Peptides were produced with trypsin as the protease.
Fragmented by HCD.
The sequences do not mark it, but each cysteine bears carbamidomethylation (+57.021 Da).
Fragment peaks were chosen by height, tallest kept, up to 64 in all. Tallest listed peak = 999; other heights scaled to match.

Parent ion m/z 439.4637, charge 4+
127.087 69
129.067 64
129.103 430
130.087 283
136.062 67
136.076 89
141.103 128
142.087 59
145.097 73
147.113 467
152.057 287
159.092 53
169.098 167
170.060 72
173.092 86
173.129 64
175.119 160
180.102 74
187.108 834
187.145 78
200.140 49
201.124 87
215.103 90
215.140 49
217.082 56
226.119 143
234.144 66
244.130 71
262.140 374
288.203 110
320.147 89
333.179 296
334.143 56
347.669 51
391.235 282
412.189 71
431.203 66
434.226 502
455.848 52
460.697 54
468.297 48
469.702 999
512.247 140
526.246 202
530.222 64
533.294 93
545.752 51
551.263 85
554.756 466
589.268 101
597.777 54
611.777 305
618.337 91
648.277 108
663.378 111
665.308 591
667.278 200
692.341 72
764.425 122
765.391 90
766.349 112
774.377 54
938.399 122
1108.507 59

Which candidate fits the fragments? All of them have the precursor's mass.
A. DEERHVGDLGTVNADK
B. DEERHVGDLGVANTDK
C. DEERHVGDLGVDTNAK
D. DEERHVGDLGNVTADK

Answer: D
Matches among the b and y ions: 13 for A, 12 for B, 11 for C and 16 for D.

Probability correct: 99%
Fragment matches:
- y1-H2O, 129.103
- y1-NH3, 130.087
- int TA-CO, 145.097
- y1, 147.113
- int TA, 173.092
- int VT-CO, 173.129
- int VT, 201.124
- a2, 217.082
- y2-H2O, 244.130
- y2, 262.140
- y3, 333.179
- b5²⁺, 334.143
- b7²⁺, 412.189
- y4, 434.226
- b8-H2O²⁺, 460.697
- b8²⁺, 469.702
- b9²⁺, 526.246
- b4, 530.222
- y5, 533.294
- b10-H2O²⁺, 545.752
- b10²⁺, 554.756
- b11²⁺, 611.777
- b5, 667.278
- b6, 766.349
- b8, 938.399
- b10, 1108.507